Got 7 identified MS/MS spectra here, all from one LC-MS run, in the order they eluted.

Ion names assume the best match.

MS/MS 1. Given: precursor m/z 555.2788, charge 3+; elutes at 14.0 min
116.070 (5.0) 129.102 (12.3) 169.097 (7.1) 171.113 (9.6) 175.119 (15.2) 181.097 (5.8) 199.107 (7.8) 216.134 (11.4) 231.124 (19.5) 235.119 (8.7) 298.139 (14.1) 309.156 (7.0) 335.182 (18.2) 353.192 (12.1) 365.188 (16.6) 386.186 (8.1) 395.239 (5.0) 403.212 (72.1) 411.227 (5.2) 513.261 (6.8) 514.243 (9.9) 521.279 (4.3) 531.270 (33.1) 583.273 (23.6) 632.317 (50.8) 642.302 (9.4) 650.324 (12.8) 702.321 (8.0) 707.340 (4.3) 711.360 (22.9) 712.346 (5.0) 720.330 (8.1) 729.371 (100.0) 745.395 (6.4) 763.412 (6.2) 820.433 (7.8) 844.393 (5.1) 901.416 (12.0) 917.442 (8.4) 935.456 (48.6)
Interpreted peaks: [(175.119, "y1+ +R"), (403.212, "y3+ +PM"), (531.270, "y4+ +Q"), (632.317, "y5+ +T"), (729.371, "y6+ +P"), (365.188, "y6++"), (844.393, "y7+ +D"), (901.416, "y8+ +G"), (216.134, "b2+ +SK"), (353.192, "b3+ +H"), (521.279, "b5+ +PA"), (650.324, "b6+ +E"), (763.412, "b7+ +L"), (820.433, "b8+ +G"), (935.456, "b9+ +D"), (386.186, "y3-NH3+"), (513.261, "y4-H2O+"), (514.243, "y4-NH3+"), (711.360, "y6-H2O+"), (712.346, "y6-NH3+"), (199.107, "b2-NH3+"), (335.182, "b3-H2O+"), (745.395, "b7-H2O+"), (917.442, "b9-H2O+"), (169.097, "int PA"), (171.113, "int LG"), (235.119, "int HP"), (298.139, "int PAE"), (583.273, "int PAELGD")]
Plausible peptides:
#1 SKHPAELGDPTQPMR	0.99
Calculated monoisotopic mass: 1662.8148 Da

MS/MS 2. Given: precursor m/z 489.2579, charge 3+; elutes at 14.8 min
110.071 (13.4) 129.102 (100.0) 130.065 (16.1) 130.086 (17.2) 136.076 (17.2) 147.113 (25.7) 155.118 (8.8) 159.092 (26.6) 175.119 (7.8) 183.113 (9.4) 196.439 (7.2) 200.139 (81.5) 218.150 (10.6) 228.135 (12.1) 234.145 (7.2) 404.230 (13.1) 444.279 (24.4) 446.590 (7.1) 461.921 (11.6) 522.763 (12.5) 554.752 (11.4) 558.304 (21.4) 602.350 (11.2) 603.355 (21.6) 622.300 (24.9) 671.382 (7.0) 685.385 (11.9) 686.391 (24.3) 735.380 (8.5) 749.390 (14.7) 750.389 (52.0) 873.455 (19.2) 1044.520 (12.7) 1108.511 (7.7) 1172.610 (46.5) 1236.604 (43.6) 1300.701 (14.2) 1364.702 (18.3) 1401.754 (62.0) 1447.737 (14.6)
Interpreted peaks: [(147.113, "y1+ +K"), (218.150, "y2+ +A"), (404.230, "y3+ +W"), (622.300, "y5+ +AM(ox)"), (735.380, "y6+ +L"), (1108.511, "y9+ +PM(ox)E"), (554.752, "y9++"), (1236.604, "y10+ +K"), (1364.702, "y11+ +K"), (129.102, "y1-H2O+"), (130.086, "y1-NH3+"), (200.139, "y2-H2O+"), (558.304, "y5-CH4SO+"), (671.382, "y6-CH4SO+"), (1172.610, "y10-CH4SO+"), (1300.701, "y11-CH4SO+"), (1044.520, "b9-H2O+"), (522.763, "b9-H2O++"), (159.092, "imm W")]
Plausible peptides:
#1 TKKPM(ox)ELAM(ox)WAK	0.99
Calculated monoisotopic mass: 1464.7469 Da

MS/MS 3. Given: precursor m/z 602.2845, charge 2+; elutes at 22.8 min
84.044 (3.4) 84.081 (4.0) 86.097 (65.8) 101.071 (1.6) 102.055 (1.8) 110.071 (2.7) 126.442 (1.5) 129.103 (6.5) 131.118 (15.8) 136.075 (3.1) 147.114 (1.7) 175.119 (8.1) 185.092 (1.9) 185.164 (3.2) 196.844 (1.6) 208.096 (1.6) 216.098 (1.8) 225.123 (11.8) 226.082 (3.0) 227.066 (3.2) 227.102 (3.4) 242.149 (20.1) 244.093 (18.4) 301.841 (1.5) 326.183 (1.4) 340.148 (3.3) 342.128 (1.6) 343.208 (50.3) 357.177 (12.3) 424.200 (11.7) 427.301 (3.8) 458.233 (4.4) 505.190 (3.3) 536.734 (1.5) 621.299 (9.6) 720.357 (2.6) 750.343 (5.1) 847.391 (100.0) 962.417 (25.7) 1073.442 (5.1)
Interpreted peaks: [(175.119, "y1+ +R"), (343.208, "y3+ +PA"), (458.233, "y4+ +D"), (621.299, "y5+ +Y"), (750.343, "y6+ +E"), (847.391, "y7+ +P"), (424.200, "y7++"), (962.417, "y8+ +D"), (242.149, "b2+ +IQ"), (357.177, "b3+ +D"), (326.183, "y3-NH3+"), (1073.442, "y9-NH3+"), (536.734, "y9-H2O++"), (225.123, "b2-NH3+"), (340.148, "b3-NH3+"), (216.098, "int QD-CO"), (227.102, "int PE"), (244.093, "int QD"), (342.128, "int DPE"), (505.190, "int DPEY"), (84.044, "imm E-H2O"), (86.097, "imm L/I"), (101.071, "imm Q"), (102.055, "imm E"), (136.075, "imm Y")]
Plausible peptides:
#1 IQDPEYDPAR	0.99
Calculated monoisotopic mass: 1202.5568 Da

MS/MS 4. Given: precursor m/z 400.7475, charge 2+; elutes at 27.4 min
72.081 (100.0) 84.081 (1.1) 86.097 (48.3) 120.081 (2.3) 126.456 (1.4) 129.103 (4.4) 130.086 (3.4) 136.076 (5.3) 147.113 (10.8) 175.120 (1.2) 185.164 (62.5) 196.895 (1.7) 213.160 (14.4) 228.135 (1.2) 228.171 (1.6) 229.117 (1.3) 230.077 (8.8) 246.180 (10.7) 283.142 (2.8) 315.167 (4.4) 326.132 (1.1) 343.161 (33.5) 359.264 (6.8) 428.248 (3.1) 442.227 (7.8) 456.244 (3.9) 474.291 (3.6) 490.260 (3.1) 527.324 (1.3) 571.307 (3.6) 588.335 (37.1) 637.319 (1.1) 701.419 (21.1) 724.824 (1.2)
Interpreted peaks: [(147.113, "y1+ +K"), (246.180, "y2+ +V"), (359.264, "y3+ +L"), (474.291, "y4+ +D"), (588.335, "y5+ +N"), (701.419, "y6+ +L"), (213.160, "b2+ +VL"), (442.227, "b4+ +ND"), (129.103, "y1-H2O+"), (130.086, "y1-NH3+"), (228.171, "y2-H2O+"), (571.307, "y5-NH3+"), (185.164, "a2+"), (228.135, "int LN"), (229.117, "int DL"), (230.077, "int ND"), (343.161, "int LND"), (456.244, "int LNDL"), (72.081, "imm V"), (84.081, "imm K-NH3"), (86.097, "imm L/I")]
Plausible peptides:
#1 VLNDLVK	0.99
Calculated monoisotopic mass: 799.4804 Da

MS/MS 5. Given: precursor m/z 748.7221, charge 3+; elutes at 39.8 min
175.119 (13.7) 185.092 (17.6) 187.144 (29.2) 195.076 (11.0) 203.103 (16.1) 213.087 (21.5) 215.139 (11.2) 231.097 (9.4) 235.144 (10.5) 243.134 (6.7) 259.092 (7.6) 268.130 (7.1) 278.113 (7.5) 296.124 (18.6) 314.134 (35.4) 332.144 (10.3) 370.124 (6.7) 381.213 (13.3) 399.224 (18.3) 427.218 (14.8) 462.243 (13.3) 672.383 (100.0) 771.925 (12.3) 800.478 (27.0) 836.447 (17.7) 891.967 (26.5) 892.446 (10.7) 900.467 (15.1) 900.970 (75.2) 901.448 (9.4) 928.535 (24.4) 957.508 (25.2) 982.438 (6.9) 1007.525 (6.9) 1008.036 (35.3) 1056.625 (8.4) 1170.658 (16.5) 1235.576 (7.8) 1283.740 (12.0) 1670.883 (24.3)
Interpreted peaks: [(175.119, "y1+ +R"), (462.243, "y3+ +WT"), (672.383, "y5+ +PI"), (800.478, "y6+ +K"), (928.535, "y7+ +Q"), (1056.625, "y8+ +K"), (1170.658, "y9+ +N"), (1283.740, "y10+ +L"), (1670.883, "y13+ +EEE"), (900.467, "y14++ +E"), (1007.525, "y16++ +TI"), (231.097, "b2+ +ET"), (332.144, "b3+ +T"), (891.967, "b15++"), (213.087, "b2-H2O+"), (314.134, "b3-H2O+"), (427.218, "b4-H2O+"), (203.103, "a2+"), (187.144, "int TI-CO"), (215.139, "int TI"), (243.134, "int IE"), (259.092, "int EE")]
Plausible peptides:
#1 ETTIEEEELNKQKPIWTR	0.99
Calculated monoisotopic mass: 2243.1434 Da

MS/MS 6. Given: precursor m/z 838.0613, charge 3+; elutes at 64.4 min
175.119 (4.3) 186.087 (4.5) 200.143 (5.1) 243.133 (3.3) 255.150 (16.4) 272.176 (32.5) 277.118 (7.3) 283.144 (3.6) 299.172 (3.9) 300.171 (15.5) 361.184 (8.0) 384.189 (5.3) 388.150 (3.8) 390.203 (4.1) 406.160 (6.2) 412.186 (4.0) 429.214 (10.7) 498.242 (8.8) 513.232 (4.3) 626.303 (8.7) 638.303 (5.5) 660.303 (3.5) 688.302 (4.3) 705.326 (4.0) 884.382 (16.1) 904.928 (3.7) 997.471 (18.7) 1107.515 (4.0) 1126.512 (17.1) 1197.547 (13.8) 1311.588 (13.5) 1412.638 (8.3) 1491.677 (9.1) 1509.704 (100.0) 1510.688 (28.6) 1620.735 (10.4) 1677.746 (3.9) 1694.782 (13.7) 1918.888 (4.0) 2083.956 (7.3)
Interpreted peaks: [(175.119, "y1+ +R"), (361.184, "y3+ +GE"), (498.242, "y4+ +H"), (626.303, "y5+ +Q"), (884.382, "y7+ +EE"), (997.471, "y8+ +L"), (1126.512, "y9+ +E"), (1197.547, "y10+ +A"), (1311.588, "y11+ +N"), (1412.638, "y12+ +T"), (1509.704, "y13+ +P"), (1694.782, "y15+ +GQ"), (2083.956, "y18+ +FEL"), (300.171, "b2+ +WL"), (429.214, "b3+ +E"), (705.326, "b5+ +FE"), (1491.677, "y13-H2O+"), (1620.735, "y14-NH3+"), (1677.746, "y15-NH3+"), (1918.888, "y17-H2O+"), (272.176, "a2+"), (186.087, "int GQ"), (243.133, "int LE"), (277.118, "int EF"), (299.172, "int LGQ"), (384.189, "int GQPT"), (388.150, "int EFE-H2O"), (390.203, "int LEF"), (406.160, "int EFE"), (513.232, "int PTNAE")]
Plausible peptides:
#1 WLEFELGQPTNAELEEQHGER	0.99
Calculated monoisotopic mass: 2511.1666 Da

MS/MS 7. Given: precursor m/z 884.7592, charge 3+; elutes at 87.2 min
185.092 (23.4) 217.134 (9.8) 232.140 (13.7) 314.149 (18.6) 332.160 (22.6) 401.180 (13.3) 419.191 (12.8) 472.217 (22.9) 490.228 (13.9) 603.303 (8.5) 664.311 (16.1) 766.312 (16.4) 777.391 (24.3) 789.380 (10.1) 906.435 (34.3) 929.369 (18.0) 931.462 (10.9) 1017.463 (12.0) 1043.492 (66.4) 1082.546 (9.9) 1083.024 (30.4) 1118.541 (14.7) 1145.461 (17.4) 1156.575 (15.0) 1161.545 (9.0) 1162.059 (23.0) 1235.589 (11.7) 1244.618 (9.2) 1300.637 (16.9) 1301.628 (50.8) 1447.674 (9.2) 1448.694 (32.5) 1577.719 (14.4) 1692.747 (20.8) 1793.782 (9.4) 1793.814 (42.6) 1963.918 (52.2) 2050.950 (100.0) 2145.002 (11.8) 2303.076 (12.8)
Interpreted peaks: [(664.311, "y5+"), (777.391, "y6+ +L"), (906.435, "y7+ +E"), (1043.492, "y8+ +H"), (1156.575, "y9+ +I"), (1300.637, "y11+ +GS"), (185.092, "b2+ +SP"), (332.160, "b3+ +F"), (419.191, "b4+ +S"), (490.228, "b5+ +A"), (2303.076, "y21-H2O+"), (314.149, "b3-H2O+"), (401.180, "b4-H2O+"), (472.217, "b5-H2O+")]
Plausible peptides:
#1 SPFSALSGLTDEFGSIHELC(cam)ETVR	0.99
Calculated monoisotopic mass: 2651.2537 Da

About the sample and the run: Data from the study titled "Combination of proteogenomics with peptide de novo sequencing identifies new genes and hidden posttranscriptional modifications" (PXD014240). The biological source of the sample is Sordaria macrospora. Sample conditions: strain: R19027 (wild type); genotype: wild type; genome: PRJNA391581; material: mycelium; time: 7 days; medium: BMM liquid medium; method: trypsin digestion, pH 8. Proteins were cut into peptides with trypsin.